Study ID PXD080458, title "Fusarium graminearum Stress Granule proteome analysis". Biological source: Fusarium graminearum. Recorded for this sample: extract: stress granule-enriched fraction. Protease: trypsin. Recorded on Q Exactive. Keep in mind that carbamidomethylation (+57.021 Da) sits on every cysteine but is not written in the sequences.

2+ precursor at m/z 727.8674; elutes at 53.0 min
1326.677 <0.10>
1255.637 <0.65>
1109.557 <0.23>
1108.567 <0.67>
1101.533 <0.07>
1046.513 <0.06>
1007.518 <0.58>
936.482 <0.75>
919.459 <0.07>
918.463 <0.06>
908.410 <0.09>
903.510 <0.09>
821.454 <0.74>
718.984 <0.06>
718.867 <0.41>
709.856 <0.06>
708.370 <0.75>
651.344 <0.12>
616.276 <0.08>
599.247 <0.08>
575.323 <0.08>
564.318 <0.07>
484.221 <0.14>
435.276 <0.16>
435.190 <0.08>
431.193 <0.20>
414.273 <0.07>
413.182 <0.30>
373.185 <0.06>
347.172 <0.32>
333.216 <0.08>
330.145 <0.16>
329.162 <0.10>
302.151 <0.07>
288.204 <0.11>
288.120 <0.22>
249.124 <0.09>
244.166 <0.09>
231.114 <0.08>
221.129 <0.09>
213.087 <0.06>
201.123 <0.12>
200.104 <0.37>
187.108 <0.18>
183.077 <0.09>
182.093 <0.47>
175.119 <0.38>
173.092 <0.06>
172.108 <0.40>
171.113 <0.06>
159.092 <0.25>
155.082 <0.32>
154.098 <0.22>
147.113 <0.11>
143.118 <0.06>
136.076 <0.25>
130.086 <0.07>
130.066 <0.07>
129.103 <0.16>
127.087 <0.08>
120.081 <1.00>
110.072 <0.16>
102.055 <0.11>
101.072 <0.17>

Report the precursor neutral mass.
The neutral mass is 1453.720 Da, from (m/z − 1.00728) × 2.

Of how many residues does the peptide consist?
Peptide length = 13 residues.

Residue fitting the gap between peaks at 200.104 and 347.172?
Gap 147.068: phenylalanine (F), residue mass 147.068.

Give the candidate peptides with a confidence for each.
1. QAFTADLGSEFLR (secure)

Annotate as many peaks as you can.
a1: 101.072
imm E: 102.055
imm F: 120.081
int LG-CO: 143.118
int TA-H2O: 155.082
int LG: 171.113
a2: 172.108
int TA: 173.092
y1: 175.119
b2-H2O: 182.093
b2-NH3: 183.077
b2: 200.104
int FT-CO: 221.129
int FT-H2O: 231.114
int FT: 249.124
int TAD: 288.120
y2: 288.204
b3-H2O: 329.162
b3-NH3: 330.145
b3: 347.172
b4-NH3: 431.193
int FTAD: 435.190
y3: 435.276
y4: 564.318
b6-H2O: 616.276
y5: 651.344
y6: 708.370
parent-H2O++: 718.867
y7: 821.454
y8-H2O: 918.463
y8-NH3: 919.459
y8: 936.482
y9: 1007.518
y10: 1108.567
y11: 1255.637
y12: 1326.677

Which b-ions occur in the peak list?
b2 and b3.

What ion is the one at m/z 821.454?
What appears at m/z 821.454 is y7, namely the last 7 residues (LGSEFLR), charge 1+.

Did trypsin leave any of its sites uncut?
None were missed.